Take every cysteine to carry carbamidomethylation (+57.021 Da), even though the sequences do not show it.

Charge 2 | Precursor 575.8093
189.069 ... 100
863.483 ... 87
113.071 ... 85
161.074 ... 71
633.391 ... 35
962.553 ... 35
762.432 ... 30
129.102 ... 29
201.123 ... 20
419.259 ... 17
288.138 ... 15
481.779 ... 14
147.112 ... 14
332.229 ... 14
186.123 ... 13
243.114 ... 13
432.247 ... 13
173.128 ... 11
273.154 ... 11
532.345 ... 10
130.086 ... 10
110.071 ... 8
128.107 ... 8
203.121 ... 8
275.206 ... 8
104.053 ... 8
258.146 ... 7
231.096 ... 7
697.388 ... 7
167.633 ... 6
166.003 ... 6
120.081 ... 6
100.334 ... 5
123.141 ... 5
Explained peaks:
y1 +K: 147.11
y2 +K: 275.21
y3 +G: 332.23
y4 +S: 419.26
y5 +I: 532.35
y6 +T: 633.39
y7 +E: 762.43
y8 +T: 863.48
y8^2: 432.25
y9 +V: 962.55
y9^2: 481.78
b2 +GM: 189.07
b3 +V: 288.14
y1-H2O: 129.10
y1-NH3: 130.09
a2: 161.07
VT-CO internal: 173.13
GK internal: 186.12
VT internal: 201.12
TE internal: 231.10
ISG internal: 258.15
SGK internal: 273.15
imm. M: 104.05
Possible sequences:
  GMVTETISGKK: 0.99
Modified residues: none; Mass error: -2.0 ppm; Share of listed intensity explained: 79%; Backbone bonds with an ion: 9 of 10; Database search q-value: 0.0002; Species: Salmo salar; Order not fixed by the main ion series: G1-M2

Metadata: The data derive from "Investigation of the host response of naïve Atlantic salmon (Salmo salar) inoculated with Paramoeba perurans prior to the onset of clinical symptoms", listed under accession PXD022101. Source species: Salmo salar. Serum diluted in Tris/SDS buffer, reduced with DTT, FASP clean-up, iodoacetamide alkylation, trypsin digestion, C18 StageTip desalting; 60 min C18 nanoLC gradient, Q Exactive data-dependent top-12 HCD, label-free. Sample details: material: blood serum. Digest: trypsin. The instrument in this experiment was Q Exactive; ions were fragmented by HCD.